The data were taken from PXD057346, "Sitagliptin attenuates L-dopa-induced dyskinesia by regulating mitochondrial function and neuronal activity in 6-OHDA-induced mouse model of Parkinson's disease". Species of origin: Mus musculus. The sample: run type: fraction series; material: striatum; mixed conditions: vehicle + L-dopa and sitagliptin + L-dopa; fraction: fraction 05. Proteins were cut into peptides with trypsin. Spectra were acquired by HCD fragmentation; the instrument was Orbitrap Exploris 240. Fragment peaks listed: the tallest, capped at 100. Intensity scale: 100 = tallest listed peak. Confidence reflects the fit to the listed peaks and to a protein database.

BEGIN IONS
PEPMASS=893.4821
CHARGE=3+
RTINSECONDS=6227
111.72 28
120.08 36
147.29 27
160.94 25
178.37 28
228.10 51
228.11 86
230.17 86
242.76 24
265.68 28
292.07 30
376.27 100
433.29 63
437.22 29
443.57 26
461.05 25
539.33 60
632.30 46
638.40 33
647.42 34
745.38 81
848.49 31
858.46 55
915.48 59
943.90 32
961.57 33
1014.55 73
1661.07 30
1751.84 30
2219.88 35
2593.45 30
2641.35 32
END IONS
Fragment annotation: 376.27 [y_1 +K[TMT6plex]], 433.29 [y_2 +G], 647.42 [y_4 +TL], 848.49 [y_6 +NS], 961.57 [y_7 +I], 632.30 [b_4], 745.38 [b_5 +L], 858.46 [b_6 +L], 915.48 [b_7 +G], 1014.55 [b_8 +V], 230.17 [whole tag]
Leading candidate: [TMT6plex]-GTDELLGVM[Oxidation]DQVTIINSTLGK[TMT6plex] [fairly confident]
Modified residues: a TMT 6/10/11-plex tag on the N-terminus, oxidation on M9 and a TMT 6/10/11-plex tag on K21 | Formula: C110[13C]8H202N26[15N]2O39S | Theoretical neutral mass: 2677.4614 Da | Explained intensity: 48% | Bonds covered: 10 of 20 | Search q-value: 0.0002 | Stretches of unproven order: G1-E4, M9-I14, N16-S17, T18-L19